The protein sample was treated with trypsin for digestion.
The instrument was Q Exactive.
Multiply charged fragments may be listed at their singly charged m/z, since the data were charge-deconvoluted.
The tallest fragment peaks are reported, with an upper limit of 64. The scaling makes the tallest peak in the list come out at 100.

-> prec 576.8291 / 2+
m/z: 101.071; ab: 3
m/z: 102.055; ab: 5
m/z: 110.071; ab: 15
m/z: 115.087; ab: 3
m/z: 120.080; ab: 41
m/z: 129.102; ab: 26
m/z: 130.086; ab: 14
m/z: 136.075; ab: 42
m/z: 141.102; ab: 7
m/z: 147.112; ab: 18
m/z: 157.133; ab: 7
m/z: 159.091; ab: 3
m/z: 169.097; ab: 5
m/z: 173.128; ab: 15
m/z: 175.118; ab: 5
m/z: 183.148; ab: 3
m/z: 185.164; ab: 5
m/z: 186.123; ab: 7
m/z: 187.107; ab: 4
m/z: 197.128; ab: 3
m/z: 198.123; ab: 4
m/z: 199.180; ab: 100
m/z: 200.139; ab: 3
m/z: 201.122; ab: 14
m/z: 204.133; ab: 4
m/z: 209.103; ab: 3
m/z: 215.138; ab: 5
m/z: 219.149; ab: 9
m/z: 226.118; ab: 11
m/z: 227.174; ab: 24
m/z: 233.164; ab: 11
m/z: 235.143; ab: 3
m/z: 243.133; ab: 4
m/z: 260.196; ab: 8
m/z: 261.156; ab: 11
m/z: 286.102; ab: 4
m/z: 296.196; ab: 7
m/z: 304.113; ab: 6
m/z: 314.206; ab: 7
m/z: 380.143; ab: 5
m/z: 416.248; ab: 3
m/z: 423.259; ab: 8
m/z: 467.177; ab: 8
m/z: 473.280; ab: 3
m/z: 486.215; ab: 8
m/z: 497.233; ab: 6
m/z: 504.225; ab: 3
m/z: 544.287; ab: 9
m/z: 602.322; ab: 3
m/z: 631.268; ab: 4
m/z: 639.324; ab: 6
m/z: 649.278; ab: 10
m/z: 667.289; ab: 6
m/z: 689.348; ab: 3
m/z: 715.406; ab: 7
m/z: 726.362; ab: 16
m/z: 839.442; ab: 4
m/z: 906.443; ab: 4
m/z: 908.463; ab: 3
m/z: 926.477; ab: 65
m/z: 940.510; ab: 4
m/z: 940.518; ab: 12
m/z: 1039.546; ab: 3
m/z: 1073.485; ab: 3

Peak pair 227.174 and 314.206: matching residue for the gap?
The interval measures 87.032 and matches serine (S), residue mass 87.032.

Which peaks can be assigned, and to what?
147.112 is y1 +K; 260.196 is y2 +I; 423.259 is y3 +Y; 639.324 is y5 +SE; 726.362 is y6 +S; 839.442 is y7 +I; 926.477 is y8 +S; 227.174 is b2 +II; 314.206 is b3 +S; 129.102 is y1-H2O; 130.086 is y1-NH3; 908.463 is y8-H2O; 296.196 is b3-H2O; 199.180 is a2; 173.128 is internal IS-CO; 201.122 is internal IS; 286.102 is internal SSE-H2O; 304.113 is internal SSE; 380.143 is internal SEY; 467.177 is internal SSEY; 102.055 is Imm-E; 136.075 is Imm-Y

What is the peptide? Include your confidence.
#1 IISISSEYIK, 0.99

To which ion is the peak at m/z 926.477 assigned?
Peak m/z 926.477 -> y8: the last 8 residues (SISSEYIK), charge 1+.